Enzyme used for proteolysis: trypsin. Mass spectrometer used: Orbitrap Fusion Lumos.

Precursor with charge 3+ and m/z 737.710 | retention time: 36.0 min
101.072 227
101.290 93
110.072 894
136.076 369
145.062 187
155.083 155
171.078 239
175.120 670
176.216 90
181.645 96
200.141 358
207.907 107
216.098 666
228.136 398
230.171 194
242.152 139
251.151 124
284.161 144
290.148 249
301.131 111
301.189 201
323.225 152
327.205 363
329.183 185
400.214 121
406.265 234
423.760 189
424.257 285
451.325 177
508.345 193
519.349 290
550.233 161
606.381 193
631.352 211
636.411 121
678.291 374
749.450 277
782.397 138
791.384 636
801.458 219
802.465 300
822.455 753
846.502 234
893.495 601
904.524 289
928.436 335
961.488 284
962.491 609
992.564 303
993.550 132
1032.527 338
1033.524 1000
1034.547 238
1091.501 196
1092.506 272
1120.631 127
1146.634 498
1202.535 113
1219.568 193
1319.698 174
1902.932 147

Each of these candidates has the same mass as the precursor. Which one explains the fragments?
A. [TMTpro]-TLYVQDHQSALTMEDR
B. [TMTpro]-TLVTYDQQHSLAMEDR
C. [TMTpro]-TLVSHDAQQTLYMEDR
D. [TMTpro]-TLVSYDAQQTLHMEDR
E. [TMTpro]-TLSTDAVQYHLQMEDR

Answer E: [TMTpro]-TLSTDAVQYHLQMEDR.

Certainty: 0.99
Identified fragments: Q immonium = 101.072; H immonium = 110.072; Y immonium = 136.076; y1 = 175.120; int VQ-28 = 200.141; int VQ = 228.136; int LQ = 242.152; int HL = 251.151; y2 = 290.148; int YH = 301.131; b1 = 406.265; b2 = 519.349; y4 = 550.233; b3 = 606.381; y5 = 678.291; y6 = 791.384; b5 = 822.455; b6 = 893.495; y7 = 928.436; b14^2+ = 961.488; b7 = 992.564; y8 = 1091.501; b8 = 1120.631; y9-17 = 1202.535; y9 = 1219.568